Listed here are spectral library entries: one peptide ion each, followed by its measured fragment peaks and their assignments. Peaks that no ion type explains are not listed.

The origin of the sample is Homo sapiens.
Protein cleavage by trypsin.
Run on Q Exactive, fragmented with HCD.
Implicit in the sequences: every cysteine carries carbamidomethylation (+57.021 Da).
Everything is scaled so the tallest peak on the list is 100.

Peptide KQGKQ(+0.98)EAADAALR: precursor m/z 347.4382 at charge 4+
102.055/6 (Imm-E)
115.087/8 (int AA-CO)
120.081/11 (b(2)-H2O^2+)
143.082/6 (int AA)
157.133/5 (int AL-CO)
158.092/8 (y(1)-NH3)
159.076/5 (int AD-CO)
175.119/43 (y(1))
180.124/6 (y(3)^2+)
185.129/3 (int AL)
187.072/4 (int AD)
239.150/5 (b(2)-H2O)
240.133/5 (b(2)-NH3)
257.160/4 (b(2))
270.192/3 (y(2)-H2O)
271.176/9 (y(2)-NH3)
288.203/100 (y(2))
350.685/5 (b(6)^2+)
359.240/46 (y(3))
377.197/4 (b(7)-H2O^2+)
377.691/4 (b(7)-NH3^2+)
386.203/22 (b(7)^2+)
412.716/3 (b(8)-H2O^2+)
413.209/5 (b(8)-NH3^2+)
421.721/14 (b(8)^2+)
430.278/13 (y(4))
470.725/5 (b(9)-NH3^2+)
479.236/28 (b(9)^2+)
514.756/5 (b(10)^2+)
515.252/5 (b(10)^2+ M+1)
545.300/5 (y(5))
700.363/3 (b(6))
771.394/4 (b(7))
842.439/3 (b(8))
Probability correct: 0.95